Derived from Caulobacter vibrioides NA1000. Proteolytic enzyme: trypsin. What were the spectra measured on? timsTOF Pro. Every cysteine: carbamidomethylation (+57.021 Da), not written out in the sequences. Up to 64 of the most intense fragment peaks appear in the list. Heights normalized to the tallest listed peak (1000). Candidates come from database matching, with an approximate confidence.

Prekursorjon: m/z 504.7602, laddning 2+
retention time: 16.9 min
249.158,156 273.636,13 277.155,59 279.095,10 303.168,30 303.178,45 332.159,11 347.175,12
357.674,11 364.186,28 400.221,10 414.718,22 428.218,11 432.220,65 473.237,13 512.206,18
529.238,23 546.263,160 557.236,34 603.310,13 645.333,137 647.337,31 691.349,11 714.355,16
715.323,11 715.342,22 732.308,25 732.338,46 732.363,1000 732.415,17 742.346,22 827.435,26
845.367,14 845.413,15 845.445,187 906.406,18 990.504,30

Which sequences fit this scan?
- YLSVNEQR - 99%

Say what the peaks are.
249.158: a2; 273.636: y4^2; 277.155: b2; 303.178: y2; 364.186: b3; 414.718: y7-NH3^2; 432.220: y3; 529.238: y4-NH3; 546.263: y4; 645.333: y5; 714.355: y6-H2O; 715.342: y6-NH3; 732.363: y6; 827.435: y7-H2O; 845.445: y7

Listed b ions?
b2 and b3.